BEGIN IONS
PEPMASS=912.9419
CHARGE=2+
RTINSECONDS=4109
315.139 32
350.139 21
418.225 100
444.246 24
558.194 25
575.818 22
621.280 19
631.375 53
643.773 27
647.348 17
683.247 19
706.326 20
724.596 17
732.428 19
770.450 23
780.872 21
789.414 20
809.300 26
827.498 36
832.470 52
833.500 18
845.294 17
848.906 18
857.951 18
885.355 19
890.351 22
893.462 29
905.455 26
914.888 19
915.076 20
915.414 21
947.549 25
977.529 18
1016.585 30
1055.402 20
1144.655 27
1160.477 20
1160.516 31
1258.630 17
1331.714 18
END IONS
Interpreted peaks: y4 = 418.225 | y8 = 832.470 | y10 = 1016.585 | y11 = 1144.655 | b6 = 809.300
Potential peptides:
1) DSEYWQALTTVIPSSK (confidence 90%)
Mods: none; Theoretical neutral mass: 1823.8941 Da; Explained intensity: 23%; Bond coverage: 4 of 15; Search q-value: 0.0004; Measured neutral mass: 1823.869 Da; Order not shown by the fragments: D1-W5, A7-L8, T9-I12, P13-K16

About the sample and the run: The sample: organism: Macaca fascicularis; material: sperm. Proteins were subjected to digestion with trypsin. For these measurements the instrument was timsTOF Pro.